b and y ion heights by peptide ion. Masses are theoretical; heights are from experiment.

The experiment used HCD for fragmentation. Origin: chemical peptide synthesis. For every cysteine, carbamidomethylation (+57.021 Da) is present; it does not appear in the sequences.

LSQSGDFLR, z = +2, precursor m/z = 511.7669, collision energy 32
175.119/17 y1
201.123/15 b2
288.203/8 y2
329.182/1 b3
411.709/2 y7 2+
416.214/2 b4
435.271/32 y3
455.225/2 y8 2+
550.298/6 y4
607.320/38 y5
694.352/100 y6
822.410/44 y7
909.442/64 y8

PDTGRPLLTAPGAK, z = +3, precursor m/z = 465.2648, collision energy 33
147.113/19 y1
186.616/2 y4 2+
213.087/12 b2
218.150/9 y2
264.132/3 b5 2+
275.171/5 y3
312.659/1 b6 2+
314.135/1 b3
369.201/4 b7 2+
372.224/50 y4
425.743/4 b8 2+
434.269/1 y9 2+
443.261/7 y5
476.267/6 b9 2+
511.785/5 b10 2+
527.257/2 b5
540.830/8 y11 2+
544.309/9 y6
560.311/3 b11 2+
588.822/2 b12 2+
591.354/61 y12 2+
648.867/100 y13 2+
657.393/4 y7
737.394/4 b7
850.478/2 b8
867.530/7 y9
951.526/2 b9
1022.563/7 b10
1176.637/1 b12

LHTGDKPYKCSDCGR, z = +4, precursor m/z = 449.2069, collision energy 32
175.119/8 y1
196.589/3 y3 2+
232.140/20 y2
251.150/92 b2
262.627/2 b5 2+
352.198/13 b3
377.634/6 y6 2+
381.495/63 y9 3+
392.171/77 y3
400.866/2 b10 3+
409.219/2 b4
424.194/8 y10 3+
441.681/26 y7 2+
468.219/3 b12 3+
481.543/7 y12 3+
507.198/22 y4
515.226/47 y13 3+
523.213/35 y8 2+
524.246/20 b5
560.912/27 y14 3+
571.740/100 y9 2+
594.230/45 y5
600.795/3 b10 2+
635.787/14 y10 2+
644.311/4 b11 2+
652.341/6 b6
693.300/7 y11 2+
721.811/16 y12 2+
754.261/67 y6
772.335/8 y13 2+
882.356/21 y7
1045.419/8 y8
1142.472/7 y9

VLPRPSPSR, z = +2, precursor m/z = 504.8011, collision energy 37
175.119/72 y1
213.160/20 b2
272.148/4 y5 2+
359.204/7 y3
398.725/71 y7 2+
446.236/4 y4
455.267/16 y8 2+
466.314/12 b4
543.289/100 y5
650.398/6 b6
699.390/2 y6
796.442/11 y7
834.483/14 b8